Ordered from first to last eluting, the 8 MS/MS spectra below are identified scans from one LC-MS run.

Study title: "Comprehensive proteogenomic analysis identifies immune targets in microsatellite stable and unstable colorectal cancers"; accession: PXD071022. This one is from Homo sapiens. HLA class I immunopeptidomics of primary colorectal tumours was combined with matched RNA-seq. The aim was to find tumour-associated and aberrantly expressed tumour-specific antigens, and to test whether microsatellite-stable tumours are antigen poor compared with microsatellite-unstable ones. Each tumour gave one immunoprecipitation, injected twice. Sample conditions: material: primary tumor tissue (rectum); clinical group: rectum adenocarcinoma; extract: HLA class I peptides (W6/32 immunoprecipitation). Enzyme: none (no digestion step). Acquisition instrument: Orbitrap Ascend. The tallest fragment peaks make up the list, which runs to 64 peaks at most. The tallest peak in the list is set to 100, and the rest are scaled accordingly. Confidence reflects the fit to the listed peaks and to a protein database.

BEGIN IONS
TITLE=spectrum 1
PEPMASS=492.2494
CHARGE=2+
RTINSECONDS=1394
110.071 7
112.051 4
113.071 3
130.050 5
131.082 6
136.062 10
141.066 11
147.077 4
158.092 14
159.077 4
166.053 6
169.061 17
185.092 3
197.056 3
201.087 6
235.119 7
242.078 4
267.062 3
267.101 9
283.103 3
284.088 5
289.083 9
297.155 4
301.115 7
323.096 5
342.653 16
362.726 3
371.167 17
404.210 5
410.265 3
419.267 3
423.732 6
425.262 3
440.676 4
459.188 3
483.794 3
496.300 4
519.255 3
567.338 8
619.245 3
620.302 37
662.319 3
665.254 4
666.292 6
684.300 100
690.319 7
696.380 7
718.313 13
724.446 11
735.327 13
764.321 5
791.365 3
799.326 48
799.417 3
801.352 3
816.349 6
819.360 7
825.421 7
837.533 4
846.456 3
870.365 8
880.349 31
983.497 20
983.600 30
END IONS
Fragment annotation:
imm. H 110.071
a2 131.082
b2-H2O 141.066
b2 159.077
y7-H2O²⁺ 404.210
y3 425.262
y4 496.300
y5 567.338
y6 696.380
y7 825.421
precursor 983.497
Call: SAEEAAHRL
Confidence in the match: 0.90
Not ruled out: none close
Cleavages seen: 5 of 8 | Protein match: Neurobeachin-like protein 2 (NBEAL2, Q6ZNJ1) | Neutral mass: 982.484 Da

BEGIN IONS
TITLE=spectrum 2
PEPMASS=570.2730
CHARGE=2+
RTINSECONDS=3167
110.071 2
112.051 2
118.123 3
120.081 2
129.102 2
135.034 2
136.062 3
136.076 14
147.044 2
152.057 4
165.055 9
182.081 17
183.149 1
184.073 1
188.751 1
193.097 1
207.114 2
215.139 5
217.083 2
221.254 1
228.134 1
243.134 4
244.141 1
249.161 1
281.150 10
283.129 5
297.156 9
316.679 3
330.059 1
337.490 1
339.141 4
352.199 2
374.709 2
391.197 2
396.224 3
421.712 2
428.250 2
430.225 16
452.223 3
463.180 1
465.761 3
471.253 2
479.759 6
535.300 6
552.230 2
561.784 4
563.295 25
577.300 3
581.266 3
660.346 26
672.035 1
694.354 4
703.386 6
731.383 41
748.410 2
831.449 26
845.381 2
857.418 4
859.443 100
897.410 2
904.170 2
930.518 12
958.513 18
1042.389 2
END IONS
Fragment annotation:
imm. H 110.071
imm. Y 136.076
y1 182.081
a2 215.139
b2 243.134
y2 283.129
b5 581.266
b6 694.354
b7 857.418
y7 897.410
Call: LESNHIYTY
Confidence in the match: 0.90
Not ruled out: none close
Cleavages seen: 5 of 8 | Protein match: Unconventional myosin-Vb (MYO5B, Q9ULV0) | Neutral mass: 1138.531 Da

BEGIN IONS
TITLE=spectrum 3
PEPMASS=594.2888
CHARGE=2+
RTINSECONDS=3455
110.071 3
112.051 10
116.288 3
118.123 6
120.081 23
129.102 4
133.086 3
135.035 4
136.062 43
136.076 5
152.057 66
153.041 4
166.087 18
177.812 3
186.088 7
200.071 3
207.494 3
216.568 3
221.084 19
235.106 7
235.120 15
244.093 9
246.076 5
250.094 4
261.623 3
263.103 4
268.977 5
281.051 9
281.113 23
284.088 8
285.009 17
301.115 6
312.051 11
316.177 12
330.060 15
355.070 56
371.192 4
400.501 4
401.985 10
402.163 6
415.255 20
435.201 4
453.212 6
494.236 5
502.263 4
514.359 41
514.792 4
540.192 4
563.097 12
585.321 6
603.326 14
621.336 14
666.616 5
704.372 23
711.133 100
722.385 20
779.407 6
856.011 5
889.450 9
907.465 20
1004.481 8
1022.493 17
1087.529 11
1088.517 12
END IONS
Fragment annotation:
imm. H 110.071
imm. F 120.081
y1 166.087
b2 235.120
y2-H2O 263.103
y2 281.113
int(GQD) 301.115
b3-H2O 316.177
int(PVSS) 371.192
int(TGQD) 402.163
b6-H2O 603.326
b6 621.336
b7-H2O 704.372
b7 722.385
b8 779.407
b9-H2O 889.450
b9 907.465
b10-H2O 1004.481
b10 1022.493
Call: HPVSSITGQDF
Confidence in the match: 0.99
Not ruled out: none close
Cleavages seen: 6 of 10 | Protein match: Phospholipid-transporting ATPase VB (ATP10B, O94823) | Neutral mass: 1186.563 Da

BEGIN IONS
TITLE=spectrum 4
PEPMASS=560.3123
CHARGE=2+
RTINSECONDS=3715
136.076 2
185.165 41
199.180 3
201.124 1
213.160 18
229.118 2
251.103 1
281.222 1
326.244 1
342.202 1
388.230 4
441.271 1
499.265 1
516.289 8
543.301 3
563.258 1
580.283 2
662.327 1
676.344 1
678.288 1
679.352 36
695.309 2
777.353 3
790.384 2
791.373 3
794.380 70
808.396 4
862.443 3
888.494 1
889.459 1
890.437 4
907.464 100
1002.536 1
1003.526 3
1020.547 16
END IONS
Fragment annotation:
imm. Y 136.076
a2 185.165
int(ID-CO) 201.124
b2 213.160
int(ID) 229.118
b3 326.244
int(LID) 342.202
y3 388.230
b4 441.271
y4-NH3 499.265
y4 516.289
int(DYQR) 563.258
y5-NH3 662.327
y5 679.352
y6-NH3 777.353
y6 794.380
b7 888.494
y7-H2O 889.459
y7-NH3 890.437
y7 907.464
b8 1002.536
y8-NH3 1003.526
y8 1020.547
Call: VLIDYQRNV
Confidence in the match: 0.99
Not ruled out: none close
Cleavages seen: 8 of 8 | Protein match: Exportin-1 (XPO1, O14980) | Neutral mass: 1118.610 Da

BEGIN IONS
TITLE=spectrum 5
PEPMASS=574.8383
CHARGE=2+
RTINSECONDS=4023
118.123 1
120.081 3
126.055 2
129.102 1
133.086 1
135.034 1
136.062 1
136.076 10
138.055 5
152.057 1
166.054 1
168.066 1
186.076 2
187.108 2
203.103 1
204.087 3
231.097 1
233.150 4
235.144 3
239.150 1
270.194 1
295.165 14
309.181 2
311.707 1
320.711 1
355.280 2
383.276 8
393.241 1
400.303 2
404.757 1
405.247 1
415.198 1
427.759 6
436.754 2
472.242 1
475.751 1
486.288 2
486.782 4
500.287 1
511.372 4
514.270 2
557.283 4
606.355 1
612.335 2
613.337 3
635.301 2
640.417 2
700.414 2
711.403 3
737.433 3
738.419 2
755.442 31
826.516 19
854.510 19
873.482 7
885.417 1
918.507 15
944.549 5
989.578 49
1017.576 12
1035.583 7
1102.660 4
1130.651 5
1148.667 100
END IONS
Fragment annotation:
imm. Y 136.076
b2 270.194
y2 295.165
b5-H2O²⁺ 311.707
b5²⁺ 320.711
a3 355.280
b3 383.276
b7²⁺ 427.759
int(KEDV) 472.242
b8-H2O²⁺ 500.287
b4 511.372
b5 640.417
b6-H2O 737.433
b6-NH3 738.419
b6 755.442
a7 826.516
b7 854.510
a8 989.578
b8 1017.576
precursor 1148.667
Call: RLIKEDVYL
Confidence in the match: 0.99
Not ruled out: none close
Cleavages seen: 7 of 8 | Protein match: Protein-tyrosine kinase 6 (PTK6, Q13882) | Neutral mass: 1147.662 Da

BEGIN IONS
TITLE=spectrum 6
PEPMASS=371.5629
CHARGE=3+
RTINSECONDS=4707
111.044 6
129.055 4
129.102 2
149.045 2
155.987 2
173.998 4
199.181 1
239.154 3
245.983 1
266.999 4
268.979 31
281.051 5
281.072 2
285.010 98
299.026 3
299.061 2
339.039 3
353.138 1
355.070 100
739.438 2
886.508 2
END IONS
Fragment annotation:
a2 199.181
y6 739.438
y7 886.508
Call: LLFSKTYKL
Confidence in the match: 0.90
Not ruled out: none close
Cleavages seen: 2 of 8 | Protein match: Serine palmitoyltransferase 1 (SPTLC1, O15269) | Neutral mass: 1111.667 Da

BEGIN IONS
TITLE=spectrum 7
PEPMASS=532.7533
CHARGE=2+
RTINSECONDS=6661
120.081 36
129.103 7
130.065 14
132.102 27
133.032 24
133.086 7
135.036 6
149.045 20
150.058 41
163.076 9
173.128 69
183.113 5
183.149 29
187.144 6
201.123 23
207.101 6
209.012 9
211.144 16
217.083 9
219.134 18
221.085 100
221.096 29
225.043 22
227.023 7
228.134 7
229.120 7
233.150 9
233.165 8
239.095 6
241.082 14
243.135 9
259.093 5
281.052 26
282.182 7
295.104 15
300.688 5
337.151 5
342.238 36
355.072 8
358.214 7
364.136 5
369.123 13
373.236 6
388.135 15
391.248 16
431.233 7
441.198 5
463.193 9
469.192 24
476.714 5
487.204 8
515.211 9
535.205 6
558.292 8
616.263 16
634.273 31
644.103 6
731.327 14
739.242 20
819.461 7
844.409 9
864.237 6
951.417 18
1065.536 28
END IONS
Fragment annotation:
imm. F 120.081
y1 150.058
y2 221.096
b2-H2O 241.082
b2 259.093
int(PLA) 282.182
int(FPL) 358.214
b3 388.135
y4 431.233
b4-H2O 469.192
b4 487.204
b5-H2O 616.263
b5 634.273
b6 731.327
b7 844.409
Call: EEEVFPLAM
Confidence in the match: 0.99
Not ruled out: none close
Cleavages seen: 7 of 8 | Neutral mass: 1063.492 Da

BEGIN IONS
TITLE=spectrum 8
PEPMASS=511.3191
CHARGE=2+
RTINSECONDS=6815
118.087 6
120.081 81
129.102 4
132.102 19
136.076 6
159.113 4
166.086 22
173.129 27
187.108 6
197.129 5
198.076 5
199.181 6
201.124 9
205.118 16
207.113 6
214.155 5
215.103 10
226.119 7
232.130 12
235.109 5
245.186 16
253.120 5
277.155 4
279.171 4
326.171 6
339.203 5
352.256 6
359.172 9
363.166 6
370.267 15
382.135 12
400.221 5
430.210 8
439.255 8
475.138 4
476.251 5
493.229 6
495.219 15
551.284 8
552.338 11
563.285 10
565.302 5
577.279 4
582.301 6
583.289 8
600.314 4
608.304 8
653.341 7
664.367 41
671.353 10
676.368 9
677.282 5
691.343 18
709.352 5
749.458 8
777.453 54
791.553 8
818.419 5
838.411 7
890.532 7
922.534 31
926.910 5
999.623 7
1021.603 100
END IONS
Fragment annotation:
y1 132.102
y2 245.186
b3 339.203
b5 565.302
b6 664.367
a7 749.458
b7 777.453
b8 890.532
Call: LPQPEVILL
Confidence in the match: 0.99
Not ruled out: none close
Cleavages seen: 5 of 8 | Protein match: E3 SUMO-protein ligase CBX4 (CBX4, O00257) | Neutral mass: 1020.624 Da